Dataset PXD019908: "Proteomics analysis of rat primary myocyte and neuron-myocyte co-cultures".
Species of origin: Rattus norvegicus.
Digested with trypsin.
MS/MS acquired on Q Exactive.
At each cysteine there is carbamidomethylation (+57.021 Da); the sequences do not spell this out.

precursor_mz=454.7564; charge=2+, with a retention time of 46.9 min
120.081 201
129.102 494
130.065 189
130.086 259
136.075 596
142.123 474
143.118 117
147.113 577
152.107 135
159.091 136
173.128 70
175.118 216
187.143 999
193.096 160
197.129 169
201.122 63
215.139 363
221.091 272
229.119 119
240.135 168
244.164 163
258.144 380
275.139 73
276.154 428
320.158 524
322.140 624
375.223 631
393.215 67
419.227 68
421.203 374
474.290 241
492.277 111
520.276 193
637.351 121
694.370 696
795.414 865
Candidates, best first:
* ITGYVVEK [0.50]
* LTGYVVEK [0.50]
These differ only by I and L, which have the same mass.
Observed mass: 907.498 Da
Peak labels under the best match: 187.143 a2, 795.414 y7, 694.370 y6, 375.223 y3, 322.140 internal-TGY, 136.075 imm(Y), 147.113 y1, 320.158 internal-GYV, 129.102 y1-H2O, 276.154 y2, 258.144 y2-H2O, 421.203 internal-TGYV, 215.139 b2, 221.091 internal-GY, 130.086 y1-NH3, 474.290 y4, 197.129 b2-H2O, 244.164 a3, 193.096 internal-GY-CO, 637.351 y5, 229.119 internal-VE, 419.227 internal-GYVV, 201.122 internal-VE-CO